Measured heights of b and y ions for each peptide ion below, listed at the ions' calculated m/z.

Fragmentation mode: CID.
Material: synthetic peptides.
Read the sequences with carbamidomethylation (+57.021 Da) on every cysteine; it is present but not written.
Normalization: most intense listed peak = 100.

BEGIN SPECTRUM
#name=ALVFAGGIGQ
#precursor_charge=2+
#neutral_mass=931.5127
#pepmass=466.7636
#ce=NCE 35
"M/Z","relative abundance [%]","label"
"147.076","12","y1"
"185.128","5","b2"
"204.098","7","y2"
"284.197","19","b3"
"317.182","3","y3"
"374.203","13","y4"
"431.225","88","y5"
"502.262","100","y6"
"559.324","14","b6"
"616.345","5","b7"
"649.330","26","y7"
"729.429","28","b8"
"748.399","4","y8"
"786.451","10","b9"
END SPECTRUM

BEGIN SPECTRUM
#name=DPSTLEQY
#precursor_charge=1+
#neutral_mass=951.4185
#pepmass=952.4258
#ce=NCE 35
"M/Z","relative abundance [%]","label"
"401.167","2","b4"
"439.182","2","y3"
"514.251","15","b5"
"552.266","4","y4"
"643.293","58","b6"
"653.314","6","y5"
"740.346","4","y6"
"771.352","100","b7"
"837.399","6","y7"
END SPECTRUM

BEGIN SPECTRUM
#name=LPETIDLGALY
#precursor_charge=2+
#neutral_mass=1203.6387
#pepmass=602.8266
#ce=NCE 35
"M/Z","relative abundance [%]","label"
"182.081","23","y1"
"295.165","22","y2"
"340.187","2","b3"
"366.202","2","y3"
"423.224","6","y4"
"441.234","2","b4"
"536.308","14","y5"
"554.318","27","b5"
"651.335","30","y6"
"669.345","5","b6"
"764.419","2","y7"
"782.429","14","b7"
"839.451","4","b8"
"865.467","1","y8"
"910.488","54","b9"
"1023.572","100","b10"
"1091.562","2","y10"
END SPECTRUM

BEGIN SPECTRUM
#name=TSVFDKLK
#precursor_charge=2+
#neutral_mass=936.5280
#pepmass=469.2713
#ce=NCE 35
"M/Z","relative abundance [%]","label"
"147.113","4","y1"
"189.087","21","b2"
"260.197","6","y2"
"288.155","7","b3"
"325.697","2","y5++"
"375.231","53","y6++"
"388.292","29","y3"
"418.747","34","y7++"
"435.224","4","b4"
"503.319","22","y4"
"550.251","15","b5"
"650.387","100","y5"
"678.346","4","b6"
"749.456","70","y6"
"791.430","16","b7"
"836.488","4","y7"
END SPECTRUM